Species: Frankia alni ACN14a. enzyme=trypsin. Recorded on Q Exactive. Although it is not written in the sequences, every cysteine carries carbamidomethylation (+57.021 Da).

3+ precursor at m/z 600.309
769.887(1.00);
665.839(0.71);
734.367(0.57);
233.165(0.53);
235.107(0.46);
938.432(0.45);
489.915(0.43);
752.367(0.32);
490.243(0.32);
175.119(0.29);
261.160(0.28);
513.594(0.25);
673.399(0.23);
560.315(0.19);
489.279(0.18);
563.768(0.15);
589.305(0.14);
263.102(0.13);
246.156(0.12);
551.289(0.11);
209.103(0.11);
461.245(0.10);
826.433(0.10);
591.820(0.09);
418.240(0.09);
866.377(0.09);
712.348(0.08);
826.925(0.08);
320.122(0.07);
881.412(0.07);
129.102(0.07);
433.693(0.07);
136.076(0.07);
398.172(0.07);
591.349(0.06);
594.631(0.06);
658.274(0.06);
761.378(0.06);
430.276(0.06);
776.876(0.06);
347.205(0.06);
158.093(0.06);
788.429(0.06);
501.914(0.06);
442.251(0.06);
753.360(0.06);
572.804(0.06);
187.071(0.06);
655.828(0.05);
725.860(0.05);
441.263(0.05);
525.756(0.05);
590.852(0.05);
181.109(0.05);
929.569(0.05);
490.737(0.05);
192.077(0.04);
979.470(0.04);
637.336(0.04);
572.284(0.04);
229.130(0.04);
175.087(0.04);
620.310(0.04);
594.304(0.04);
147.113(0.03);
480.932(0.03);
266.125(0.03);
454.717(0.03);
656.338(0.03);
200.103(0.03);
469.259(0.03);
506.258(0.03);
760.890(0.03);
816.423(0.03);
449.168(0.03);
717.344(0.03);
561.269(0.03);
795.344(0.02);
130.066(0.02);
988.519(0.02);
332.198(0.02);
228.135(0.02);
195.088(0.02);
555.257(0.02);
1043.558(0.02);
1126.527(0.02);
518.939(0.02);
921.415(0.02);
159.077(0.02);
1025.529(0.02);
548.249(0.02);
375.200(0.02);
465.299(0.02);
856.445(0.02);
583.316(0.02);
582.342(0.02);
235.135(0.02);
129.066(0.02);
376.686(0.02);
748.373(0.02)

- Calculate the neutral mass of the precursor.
  Computed: 1797.905 Da. Method: (m/z − 1.00728) × 3.

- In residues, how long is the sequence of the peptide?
  Number of residues: 17.

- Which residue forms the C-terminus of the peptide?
  R, arginine.

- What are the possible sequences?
  FLAHGERAEDLAAATAR (confident, 99%)

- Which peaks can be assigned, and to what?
  158.093 y1-NH3 | 159.077 internal GE-CO | 175.119 y1 | 181.109 internal AH-CO | 187.071 internal GE | 195.088 internal HG | 209.103 internal AH | 229.130 y2-NH3 | 233.165 a2 | 235.135 b4 2+ | 246.156 y2 | 261.160 b2 | 266.125 internal AHG | 332.198 b3 | 347.205 y3 | 418.240 y4 | 441.263 a4 | 469.259 b4 | 489.279 y5 | 489.915 y14 3+ | 506.258 b9 2+ | 513.594 y15 3+ | 551.289 y16 3+ | 555.257 b10-NH3 2+ | 560.315 y6 | 563.768 b10 2+ | 572.804 y11 2+ | 594.304 prec-H2O 3+ | 594.631 prec-NH3 3+ | 620.310 b11 2+ | 637.336 y12 2+ | 655.828 b12 2+ | 665.839 y13 2+ | 673.399 y7 | 725.860 y14-NH3 2+ | 734.367 y14 2+ | 760.890 y15-H2O 2+ | 761.378 y15-NH3 2+ | 769.887 y15 2+ | 788.429 y8 | 826.433 y16 2+ | 1126.527 b10